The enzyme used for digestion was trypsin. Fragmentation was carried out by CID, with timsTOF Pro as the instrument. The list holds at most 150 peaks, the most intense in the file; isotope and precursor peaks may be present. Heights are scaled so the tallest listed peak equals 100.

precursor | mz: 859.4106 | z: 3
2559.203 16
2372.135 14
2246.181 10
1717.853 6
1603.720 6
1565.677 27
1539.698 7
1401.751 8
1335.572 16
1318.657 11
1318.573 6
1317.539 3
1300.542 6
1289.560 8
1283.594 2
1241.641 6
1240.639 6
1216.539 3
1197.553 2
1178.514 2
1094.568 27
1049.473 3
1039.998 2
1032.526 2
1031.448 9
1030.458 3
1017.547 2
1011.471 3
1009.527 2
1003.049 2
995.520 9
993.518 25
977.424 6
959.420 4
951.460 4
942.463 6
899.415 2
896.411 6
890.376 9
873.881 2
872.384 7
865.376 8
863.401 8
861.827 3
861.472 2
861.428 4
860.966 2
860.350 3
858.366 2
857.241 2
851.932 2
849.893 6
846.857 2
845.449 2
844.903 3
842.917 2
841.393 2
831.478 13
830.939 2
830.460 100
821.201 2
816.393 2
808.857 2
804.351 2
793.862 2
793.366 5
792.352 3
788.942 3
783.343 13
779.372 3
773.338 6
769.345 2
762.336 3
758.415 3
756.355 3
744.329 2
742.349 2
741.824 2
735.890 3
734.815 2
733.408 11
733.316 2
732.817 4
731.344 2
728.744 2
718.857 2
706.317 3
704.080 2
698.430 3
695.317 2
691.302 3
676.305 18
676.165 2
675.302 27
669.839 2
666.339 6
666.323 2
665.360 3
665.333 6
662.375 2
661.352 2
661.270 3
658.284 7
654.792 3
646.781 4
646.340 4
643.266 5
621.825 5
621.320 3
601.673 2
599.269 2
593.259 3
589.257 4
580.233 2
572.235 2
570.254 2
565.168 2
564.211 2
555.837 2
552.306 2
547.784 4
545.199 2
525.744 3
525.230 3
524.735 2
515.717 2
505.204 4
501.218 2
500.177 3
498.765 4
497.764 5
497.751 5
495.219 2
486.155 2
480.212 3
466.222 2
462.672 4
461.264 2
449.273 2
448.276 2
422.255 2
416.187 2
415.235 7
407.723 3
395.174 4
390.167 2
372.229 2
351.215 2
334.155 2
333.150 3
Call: not identified